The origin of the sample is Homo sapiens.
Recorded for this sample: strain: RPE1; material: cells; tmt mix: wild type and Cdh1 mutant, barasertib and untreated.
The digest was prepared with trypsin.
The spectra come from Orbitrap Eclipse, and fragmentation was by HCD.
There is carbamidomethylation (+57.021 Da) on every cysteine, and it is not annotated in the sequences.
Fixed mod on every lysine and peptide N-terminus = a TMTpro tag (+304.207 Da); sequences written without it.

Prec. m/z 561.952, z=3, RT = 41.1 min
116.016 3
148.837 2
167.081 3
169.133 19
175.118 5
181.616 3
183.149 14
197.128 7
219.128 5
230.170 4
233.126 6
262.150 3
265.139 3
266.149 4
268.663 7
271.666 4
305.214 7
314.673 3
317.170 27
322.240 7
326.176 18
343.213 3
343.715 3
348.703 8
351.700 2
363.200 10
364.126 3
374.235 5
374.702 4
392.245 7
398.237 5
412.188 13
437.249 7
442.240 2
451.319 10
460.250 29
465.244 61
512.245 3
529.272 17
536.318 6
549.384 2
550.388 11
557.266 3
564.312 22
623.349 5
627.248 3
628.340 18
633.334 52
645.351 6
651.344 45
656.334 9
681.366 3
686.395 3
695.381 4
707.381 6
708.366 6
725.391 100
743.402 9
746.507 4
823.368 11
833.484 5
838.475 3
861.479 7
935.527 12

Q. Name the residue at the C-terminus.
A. R (arginine).

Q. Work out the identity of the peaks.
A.
725.391 → y7-98
465.244 → b1
633.334 → b3-18
651.344 → b3
460.250 → y4
564.312 → b2
169.133 → PV-28 internal
628.340 → y6-98
529.272 → y5-98
412.188 → y7^2+
935.527 → y9-98
823.368 → y7
363.200 → y3
197.128 → PV internal
861.479 → b5
305.214 → tag ion
437.249 → a1
536.318 → a2
623.349 → a3
175.118 → y1
833.484 → a5
364.126 → PVS(ph) internal
265.139 → y5-98^2+
262.150 → y2
627.248 → y5
314.673 → y6-98^2+
838.475 → y8-98
442.240 → y4-18

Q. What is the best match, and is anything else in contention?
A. CVSPIPVS(ph)PTSR
Probability correct: 99%

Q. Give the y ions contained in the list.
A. y1, y2, y3, y4, y5 and y7.

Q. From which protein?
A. Myopalladin (MYPN, Q86TC9), residues 811 to 822.

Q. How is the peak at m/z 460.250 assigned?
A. The ion at m/z 460.250 is y4, corresponding to the last 4 residues (PTSR), charge 1+.